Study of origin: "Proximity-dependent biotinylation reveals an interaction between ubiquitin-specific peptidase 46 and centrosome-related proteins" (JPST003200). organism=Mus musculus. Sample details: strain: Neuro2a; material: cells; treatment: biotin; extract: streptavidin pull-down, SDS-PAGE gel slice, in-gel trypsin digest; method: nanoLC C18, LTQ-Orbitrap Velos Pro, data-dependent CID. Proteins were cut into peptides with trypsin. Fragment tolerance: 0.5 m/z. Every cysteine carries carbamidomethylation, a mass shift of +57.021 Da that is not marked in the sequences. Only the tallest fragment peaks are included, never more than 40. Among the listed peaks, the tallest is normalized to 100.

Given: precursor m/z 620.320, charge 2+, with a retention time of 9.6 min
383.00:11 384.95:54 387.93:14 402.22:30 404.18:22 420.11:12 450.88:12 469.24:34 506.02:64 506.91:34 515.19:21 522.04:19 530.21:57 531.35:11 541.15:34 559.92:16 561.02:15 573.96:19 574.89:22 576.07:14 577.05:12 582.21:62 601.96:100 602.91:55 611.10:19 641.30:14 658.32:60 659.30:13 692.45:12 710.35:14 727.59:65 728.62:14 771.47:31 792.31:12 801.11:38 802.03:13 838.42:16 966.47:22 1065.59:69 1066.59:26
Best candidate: (-17.03)-QVEELQQQVR (99%)
Intensity explained: 42%; Cleavages seen: 8 of 9; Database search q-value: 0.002; Source protein: Polyamine-modulated factor 1 (Pmf1, Q9CPV5); Organism: Mus musculus; Neutral mass: 1238.625 Da; Residues whose order the peaks leave open: Q1-V2
What each peak is:
383.00 11 unknown
384.95 54 unknown
387.93 14 unknown
402.22 30 y3
404.18 22 unknown
420.11 12 unknown
450.88 12 y7 2+
469.24 34 b4
506.02 64 unknown
506.91 34 unknown
515.19 21 y8 2+
522.04 19 unknown
530.21 57 y4
531.35 11 y4 isotope
541.15 34 unknown
559.92 16 unknown
561.02 15 unknown
573.96 19 unknown
574.89 22 unknown
576.07 14 unknown
577.05 12 unknown
582.21 62 b5
601.96 100 unknown
602.91 55 unknown
611.10 19 unknown
641.30 14 y5-NH3
658.32 60 y5
659.30 13 y5 isotope
692.45 12 unknown
710.35 14 b6
727.59 65 unknown
728.62 14 unknown
771.47 31 y6
792.31 12 unknown
801.11 38 unknown
802.03 13 unknown
838.42 16 b7
966.47 22 b8
1065.59 69 b9
1066.59 26 b9 isotope